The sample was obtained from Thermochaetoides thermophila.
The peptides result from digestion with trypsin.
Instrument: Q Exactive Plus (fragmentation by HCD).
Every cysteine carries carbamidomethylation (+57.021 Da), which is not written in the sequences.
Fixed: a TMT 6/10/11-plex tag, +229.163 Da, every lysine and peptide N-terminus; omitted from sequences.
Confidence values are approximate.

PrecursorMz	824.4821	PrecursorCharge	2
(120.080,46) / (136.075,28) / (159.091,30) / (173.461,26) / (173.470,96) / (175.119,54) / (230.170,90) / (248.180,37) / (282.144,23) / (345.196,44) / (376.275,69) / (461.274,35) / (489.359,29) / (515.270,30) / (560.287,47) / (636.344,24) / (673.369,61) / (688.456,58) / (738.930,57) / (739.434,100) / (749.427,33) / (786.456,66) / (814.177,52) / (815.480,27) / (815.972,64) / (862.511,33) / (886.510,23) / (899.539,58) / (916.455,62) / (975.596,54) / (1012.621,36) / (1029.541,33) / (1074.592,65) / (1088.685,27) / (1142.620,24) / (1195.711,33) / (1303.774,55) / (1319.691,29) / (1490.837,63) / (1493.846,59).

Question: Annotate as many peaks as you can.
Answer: y1 +R (175.119) | y5 (636.344) | y6 +L (749.427) | y7 +L (862.511) | y8 +L (975.596) | y9 +I (1088.685) | y11 +SQ (1303.774) | b1 +D (345.196) | b3 +SQ (560.287) | b4 +I (673.369) | b5 +L (786.456) | b6 +L (899.539) | b7 +L (1012.621) | prec-H2O++ (815.480) | prec-NH3++ (815.972) | LLSF internal (461.274) | immonium F (120.080) | whole tag (230.170)

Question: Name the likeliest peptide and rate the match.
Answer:
* DSQILLLSFLNR | confident

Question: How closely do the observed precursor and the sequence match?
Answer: The computed m/z is 824.4852; the error is therefore -3.8 ppm.

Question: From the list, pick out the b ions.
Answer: b1, b3, b4, b5, b6 and b7.

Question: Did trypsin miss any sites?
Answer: None present.

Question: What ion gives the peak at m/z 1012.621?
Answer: At m/z 1012.621: b7, corresponding to the first 7 residues (DSQILLL), charge 1+.